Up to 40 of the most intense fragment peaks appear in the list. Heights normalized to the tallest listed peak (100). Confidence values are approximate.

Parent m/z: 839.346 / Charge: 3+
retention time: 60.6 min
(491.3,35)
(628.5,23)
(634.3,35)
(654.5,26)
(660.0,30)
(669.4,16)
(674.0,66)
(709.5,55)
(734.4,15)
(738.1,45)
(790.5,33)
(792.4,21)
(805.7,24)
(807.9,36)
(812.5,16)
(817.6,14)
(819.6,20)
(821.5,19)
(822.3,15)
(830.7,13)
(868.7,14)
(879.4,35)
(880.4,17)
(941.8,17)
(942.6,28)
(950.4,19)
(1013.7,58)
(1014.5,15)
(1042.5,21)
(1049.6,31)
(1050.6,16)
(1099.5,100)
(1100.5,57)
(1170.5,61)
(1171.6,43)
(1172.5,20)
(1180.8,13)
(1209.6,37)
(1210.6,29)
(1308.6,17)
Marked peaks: 491.3 y4 | 792.4 y7 | 879.4 y8 | 1042.5 y9 | 1099.5 y10 | 1170.5 y11 | 654.5 y12++ | 734.4 y13++ | 941.8 y17++ | 628.5 y17+++ | 634.3 b3 | 790.5 b5 | 950.4 b6 | 1049.6 b7 | 1209.6 b8 | 674.0 b9++ | 709.5 b10++ | 738.1 b11++ | 819.6 b12++ | 1013.7 b16++ | 880.4 y8 isotope | 1050.6 b7 isotope | 1100.5 y10 isotope | 1210.6 b8 isotope
Possible sequences:
1. (tmt)-C(cam)EDGVC(cam)VC(cam)HAGYSGEDC(cam)GVR	confident
Modifications: a TMT 6/10/11-plex tag on the N-terminus, carbamidomethylation on C1, carbamidomethylation on C6, carbamidomethylation on C8 and carbamidomethylation on C17
Intensity explained: 72%
Bond coverage: 11 of 19
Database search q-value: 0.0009
Neutral mass: 2515.016 Da

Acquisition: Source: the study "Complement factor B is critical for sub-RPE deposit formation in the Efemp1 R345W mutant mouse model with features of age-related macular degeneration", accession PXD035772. Source organism: Mus musculus. The proteins underwent trypsin digestion. Tandem mass spectra were obtained on Orbitrap Fusion Lumos by means of CID fragmentation. Fragments were measured at unit resolution, so match them within 0.5 m/z.